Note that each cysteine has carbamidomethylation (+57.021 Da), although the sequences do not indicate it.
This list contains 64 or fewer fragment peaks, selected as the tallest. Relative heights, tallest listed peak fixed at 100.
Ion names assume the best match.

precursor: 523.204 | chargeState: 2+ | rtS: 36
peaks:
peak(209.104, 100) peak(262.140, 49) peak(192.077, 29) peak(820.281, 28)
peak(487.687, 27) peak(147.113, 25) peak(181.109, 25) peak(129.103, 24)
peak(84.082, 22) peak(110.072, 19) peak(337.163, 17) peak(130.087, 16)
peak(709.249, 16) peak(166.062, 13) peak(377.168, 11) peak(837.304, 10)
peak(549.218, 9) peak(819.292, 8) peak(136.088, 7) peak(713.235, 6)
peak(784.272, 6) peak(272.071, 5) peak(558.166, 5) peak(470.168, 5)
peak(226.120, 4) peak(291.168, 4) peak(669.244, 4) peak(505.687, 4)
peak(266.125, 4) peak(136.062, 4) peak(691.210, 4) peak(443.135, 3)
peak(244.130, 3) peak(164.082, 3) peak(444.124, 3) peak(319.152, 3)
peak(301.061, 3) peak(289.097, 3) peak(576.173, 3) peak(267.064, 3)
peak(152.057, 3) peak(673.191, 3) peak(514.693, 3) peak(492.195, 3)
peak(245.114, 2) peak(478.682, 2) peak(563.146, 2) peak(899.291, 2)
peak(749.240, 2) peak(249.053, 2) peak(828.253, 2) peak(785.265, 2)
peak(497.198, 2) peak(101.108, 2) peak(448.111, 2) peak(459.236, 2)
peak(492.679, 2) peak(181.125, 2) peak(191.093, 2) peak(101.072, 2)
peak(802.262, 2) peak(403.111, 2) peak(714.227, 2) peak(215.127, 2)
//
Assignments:
147.113,y1 +K
262.140,y2 +D
377.168,y3 +D
492.195,y4 +D
549.218,y5 +G
709.249,y6 +C
837.304,y7 +Q
487.687,y8(2+) +H
209.104,b2 +AH
337.163,b3 +Q
497.198,b4 +C
669.244,b6 +GD
784.272,b7 +D
899.291,b8 +D
129.103,y1-H2O
130.087,y1-NH3
244.130,y2-H2O
245.114,y2-NH3
819.292,y7-H2O
820.281,y7-NH3
478.682,y8-H2O(2+)
191.093,b2-H2O
319.152,b3-H2O
181.109,a2
514.693,precursor-NH3(2+)
266.125,internal-HQ
289.097,internal-QC
403.111,internal-GDDD
448.111,internal-CGDD
84.082,imm(K-NH3)
101.072,imm(Q)
101.108,imm(K)
110.072,imm(H)
ID: AHQCGDDDK, 0.99
Modified residues: only the fixed ones
Monoisotopic mass: 1044.3931 Da
Cleavages seen: 8 of 8
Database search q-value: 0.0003
Protein's organism: Homo sapiens
Precursor neutral mass: 1044.393 Da
Residues the ladder does not order: none

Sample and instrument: In terms of species, the sample is from Homo sapiens. Protein digestion was performed with trypsin. Note that fragmentation was by HCD.